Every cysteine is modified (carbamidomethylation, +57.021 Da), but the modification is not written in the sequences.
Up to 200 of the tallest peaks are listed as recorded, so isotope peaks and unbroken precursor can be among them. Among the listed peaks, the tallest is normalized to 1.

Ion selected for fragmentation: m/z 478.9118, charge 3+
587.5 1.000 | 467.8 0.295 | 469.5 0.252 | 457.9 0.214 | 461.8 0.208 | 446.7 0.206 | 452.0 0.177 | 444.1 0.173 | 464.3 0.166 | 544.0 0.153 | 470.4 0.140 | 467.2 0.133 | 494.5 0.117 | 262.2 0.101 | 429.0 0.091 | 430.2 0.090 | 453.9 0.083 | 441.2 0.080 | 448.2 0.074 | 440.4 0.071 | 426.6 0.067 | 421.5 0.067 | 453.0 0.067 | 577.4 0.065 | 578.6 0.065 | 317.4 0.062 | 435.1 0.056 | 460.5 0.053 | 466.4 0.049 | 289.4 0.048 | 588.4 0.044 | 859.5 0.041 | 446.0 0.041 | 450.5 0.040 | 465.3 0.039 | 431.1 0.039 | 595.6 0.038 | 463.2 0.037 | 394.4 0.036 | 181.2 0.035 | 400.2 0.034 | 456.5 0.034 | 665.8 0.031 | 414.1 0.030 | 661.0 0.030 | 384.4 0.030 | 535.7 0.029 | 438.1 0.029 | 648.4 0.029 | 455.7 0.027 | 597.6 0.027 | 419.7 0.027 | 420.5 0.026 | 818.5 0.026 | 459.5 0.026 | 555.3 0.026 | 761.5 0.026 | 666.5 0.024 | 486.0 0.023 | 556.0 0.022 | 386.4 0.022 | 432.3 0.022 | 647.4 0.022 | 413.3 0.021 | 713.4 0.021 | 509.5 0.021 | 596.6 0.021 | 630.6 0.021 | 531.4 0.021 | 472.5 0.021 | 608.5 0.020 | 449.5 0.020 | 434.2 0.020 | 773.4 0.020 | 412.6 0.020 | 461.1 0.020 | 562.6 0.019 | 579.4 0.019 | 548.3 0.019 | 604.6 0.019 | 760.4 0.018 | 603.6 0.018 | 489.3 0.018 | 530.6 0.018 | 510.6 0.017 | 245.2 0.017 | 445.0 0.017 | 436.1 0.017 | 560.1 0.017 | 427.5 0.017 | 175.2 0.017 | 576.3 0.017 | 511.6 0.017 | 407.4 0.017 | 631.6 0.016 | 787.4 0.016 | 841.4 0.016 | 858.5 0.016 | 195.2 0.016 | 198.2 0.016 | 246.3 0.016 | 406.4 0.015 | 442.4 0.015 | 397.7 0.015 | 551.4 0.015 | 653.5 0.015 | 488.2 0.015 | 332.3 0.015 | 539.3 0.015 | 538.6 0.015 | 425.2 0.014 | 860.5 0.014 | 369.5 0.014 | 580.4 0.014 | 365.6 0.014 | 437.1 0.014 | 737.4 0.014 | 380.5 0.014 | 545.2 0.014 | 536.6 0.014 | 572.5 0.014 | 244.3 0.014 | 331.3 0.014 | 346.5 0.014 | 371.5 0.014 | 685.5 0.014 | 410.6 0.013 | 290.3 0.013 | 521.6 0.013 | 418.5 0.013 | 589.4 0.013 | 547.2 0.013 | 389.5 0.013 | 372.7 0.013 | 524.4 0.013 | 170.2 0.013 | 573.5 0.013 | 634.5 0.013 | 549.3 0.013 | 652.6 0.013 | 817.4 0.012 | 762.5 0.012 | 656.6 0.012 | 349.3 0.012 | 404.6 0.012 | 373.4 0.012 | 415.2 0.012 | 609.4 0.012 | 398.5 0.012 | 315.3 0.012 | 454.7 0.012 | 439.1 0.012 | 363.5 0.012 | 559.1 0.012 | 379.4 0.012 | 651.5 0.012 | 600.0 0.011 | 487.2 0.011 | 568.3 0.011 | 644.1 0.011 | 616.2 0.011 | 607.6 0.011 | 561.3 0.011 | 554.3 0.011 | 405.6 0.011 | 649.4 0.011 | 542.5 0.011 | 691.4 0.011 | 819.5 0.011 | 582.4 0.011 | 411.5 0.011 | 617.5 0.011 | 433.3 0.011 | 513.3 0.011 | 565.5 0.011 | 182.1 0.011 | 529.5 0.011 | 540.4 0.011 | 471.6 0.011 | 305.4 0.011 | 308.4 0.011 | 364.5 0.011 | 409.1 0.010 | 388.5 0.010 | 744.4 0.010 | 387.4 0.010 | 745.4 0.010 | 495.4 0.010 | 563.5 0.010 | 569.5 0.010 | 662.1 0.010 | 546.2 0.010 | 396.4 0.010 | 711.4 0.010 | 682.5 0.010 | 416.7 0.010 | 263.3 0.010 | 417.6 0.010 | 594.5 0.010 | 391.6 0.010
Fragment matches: 317.4 (y3); 464.3 (y4); 577.4 (y5); 859.5 (y8); 494.5 (y9++); 544.0 (y10++); 587.5 (y11++); 441.2 (y12+++); 262.2 (b2); 448.2 (b4); 465.3 (y4 M+1); 860.5 (y8 M+1)
Proposed peptide: NM[Oxidation]SVKPANLM[Oxidation]AAR
How sure: 98%
Formula: C58H103N19O19S2; Theoretical neutral mass: 1433.7119 Da; Error: +1.2 ppm; Intensity explained: 26%; Bond coverage: 8 of 12; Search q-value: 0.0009; Order taken from the database: P6-N8, A11-R13

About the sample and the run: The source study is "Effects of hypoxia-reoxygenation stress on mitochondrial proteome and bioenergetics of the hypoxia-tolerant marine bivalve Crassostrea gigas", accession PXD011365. Sample origin: Magallana gigas. Sample conditions: material: gill mitochondria; extract: phosphoprotein-enriched mitochondrial proteins. The peptides result from digestion with trypsin. Expect fragment mass errors of up to 0.5 m/z.